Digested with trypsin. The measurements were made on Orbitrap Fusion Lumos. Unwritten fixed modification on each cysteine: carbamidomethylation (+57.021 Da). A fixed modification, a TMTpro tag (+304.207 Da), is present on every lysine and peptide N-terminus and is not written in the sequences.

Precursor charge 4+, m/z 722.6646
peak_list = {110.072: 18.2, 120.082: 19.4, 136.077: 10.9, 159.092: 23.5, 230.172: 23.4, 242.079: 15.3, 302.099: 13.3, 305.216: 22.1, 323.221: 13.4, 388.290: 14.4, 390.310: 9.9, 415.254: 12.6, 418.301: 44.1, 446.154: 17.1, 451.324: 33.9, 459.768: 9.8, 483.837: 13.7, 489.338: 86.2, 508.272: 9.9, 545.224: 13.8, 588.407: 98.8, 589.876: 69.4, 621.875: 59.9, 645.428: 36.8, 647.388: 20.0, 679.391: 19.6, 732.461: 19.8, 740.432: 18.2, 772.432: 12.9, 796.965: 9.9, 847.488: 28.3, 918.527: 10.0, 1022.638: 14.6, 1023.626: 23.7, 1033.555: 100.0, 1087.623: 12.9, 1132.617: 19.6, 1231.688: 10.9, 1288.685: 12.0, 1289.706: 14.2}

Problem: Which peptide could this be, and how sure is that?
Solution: IAVGSDADVVIWDPDKM[+15.9949]K
Conf.: probable, 90%

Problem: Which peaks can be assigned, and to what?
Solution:
159.092: imm(W)
302.099: int(DAD)
305.216: cleaved tag
390.310: a1
418.301: b1
451.324: y1
489.338: b2
588.407: b3
589.876: y5-64^2
621.875: y5^2
645.428: b4
647.388: y6-64^2
679.391: y6^2
732.461: b5
740.432: y7-64^2
772.432: y7^2
847.488: b6
918.527: b7
1033.555: b8
1132.617: b9
1231.688: b10

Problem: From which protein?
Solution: Dihydropyrimidinase-related protein 1 (Crmp1, P97427), residues 401 to 418.

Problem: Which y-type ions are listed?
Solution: y1, y5, y6 and y7.

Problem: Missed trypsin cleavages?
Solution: 1 altogether: after K16.

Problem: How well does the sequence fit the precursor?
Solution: We calculate m/z 722.6568, so the error is +10.7 ppm.